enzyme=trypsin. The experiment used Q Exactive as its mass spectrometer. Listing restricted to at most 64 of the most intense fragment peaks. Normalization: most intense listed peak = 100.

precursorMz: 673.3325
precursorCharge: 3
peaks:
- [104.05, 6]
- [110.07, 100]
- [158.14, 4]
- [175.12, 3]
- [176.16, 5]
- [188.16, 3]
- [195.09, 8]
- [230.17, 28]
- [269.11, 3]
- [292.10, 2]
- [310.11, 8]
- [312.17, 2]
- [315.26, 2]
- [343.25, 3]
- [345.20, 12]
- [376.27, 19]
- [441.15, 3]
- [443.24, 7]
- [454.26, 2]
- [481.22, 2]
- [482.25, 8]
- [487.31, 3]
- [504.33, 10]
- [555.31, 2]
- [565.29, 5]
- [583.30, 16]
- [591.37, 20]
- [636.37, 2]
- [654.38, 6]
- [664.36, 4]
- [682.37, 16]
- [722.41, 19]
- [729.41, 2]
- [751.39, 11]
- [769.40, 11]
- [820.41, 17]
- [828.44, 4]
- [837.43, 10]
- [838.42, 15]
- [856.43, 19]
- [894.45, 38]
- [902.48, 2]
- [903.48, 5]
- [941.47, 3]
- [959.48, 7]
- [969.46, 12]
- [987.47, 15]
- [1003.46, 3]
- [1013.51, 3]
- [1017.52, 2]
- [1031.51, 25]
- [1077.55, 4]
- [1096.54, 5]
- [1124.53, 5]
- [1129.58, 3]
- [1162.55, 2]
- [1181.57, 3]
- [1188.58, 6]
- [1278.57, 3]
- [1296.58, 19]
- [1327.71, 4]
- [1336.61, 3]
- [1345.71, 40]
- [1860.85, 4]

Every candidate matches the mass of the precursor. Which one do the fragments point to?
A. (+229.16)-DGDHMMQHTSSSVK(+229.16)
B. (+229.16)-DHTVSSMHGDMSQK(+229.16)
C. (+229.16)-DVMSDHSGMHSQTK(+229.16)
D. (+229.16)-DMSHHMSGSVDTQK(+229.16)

(+229.16)-DHTVSSMHGDMSQK(+229.16), labeled B. A count of matched b and y ions gives 2 for A, 18 for B, 3 for C and 3 for D.

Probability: 0.99
Fragment assignments:
104.05: imm(M)
110.07: imm(H)
195.09: int(HG)
230.17: whole tag
269.11: int(MH)
310.11: int(HGD)
345.20: b1
376.27: y1
441.15: int(MHGD)
454.26: a2
482.25: b2
487.31: y2-NH3
504.33: y2
555.31: a3
565.29: b3-H2O
583.30: b3
591.37: y3
654.38: a4
664.36: b4-H2O
682.37: b4
722.41: y4
751.39: b5-H2O
769.40: b5
820.41: y5-NH3
828.44: a6
837.43: y5
838.42: b6-H2O
856.43: b6
894.45: y6
959.48: a7
969.46: b7-H2O
987.47: b7
1013.51: y7-H2O
1031.51: y7
1096.54: a8
1124.53: b8
1162.55: y8
1278.57: b10-H2O
1296.58: b10
1336.61: y10